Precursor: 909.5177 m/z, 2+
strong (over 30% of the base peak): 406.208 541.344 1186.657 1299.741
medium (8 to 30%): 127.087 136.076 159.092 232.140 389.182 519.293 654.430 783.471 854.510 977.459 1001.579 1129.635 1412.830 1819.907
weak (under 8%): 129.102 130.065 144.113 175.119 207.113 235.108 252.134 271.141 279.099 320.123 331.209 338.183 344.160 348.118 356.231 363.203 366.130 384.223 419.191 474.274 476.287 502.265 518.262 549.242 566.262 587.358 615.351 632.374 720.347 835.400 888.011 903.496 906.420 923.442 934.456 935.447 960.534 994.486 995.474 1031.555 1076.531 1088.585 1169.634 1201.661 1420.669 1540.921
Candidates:
- YAK(carb)LIGQFAELPIVGR | fairly high, 90%
Molecular formula: C85H136N22O22; Theoretical neutral mass: 1817.0200 Da; Precursor error: +0.5 ppm; Explained intensity: 72%; Bond coverage: 13 of 15; Taxon: Pseudomonas aeruginosa; Order not fixed by the main ion series: Y1-A2, P12-I13
Identified fragments: {"136.076": "imm Y", "175.119": "y1", "207.113": "a2", "232.140": "y2", "235.108": "b2", "331.209": "y3", "356.231": "int AK(carb)L", "389.182": "b3-NH3", "406.208": "b3", "502.265": "b4-NH3", "519.293": "b4", "541.344": "y5", "615.351": "b5-NH3", "632.374": "b5", "654.430": "y6", "783.471": "y7", "854.510": "y8", "1001.579": "y9", "1129.635": "y10", "1169.634": "y11-NH3", "1186.657": "y11", "1299.741": "y12", "1412.830": "y13"}

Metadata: In terms of species, the sample is from Pseudomonas aeruginosa BWHPSA046. Sample conditions: strain: PAO1; material: total cell lysate; extract: streptavidin enrichment of desthiobiotin-clicked proteins. The proteins were cleaved with trypsin. Tandem mass spectra were obtained on Q Exactive Plus. Fragment peaks have been charge-reduced to 1+ wherever their charge could be determined.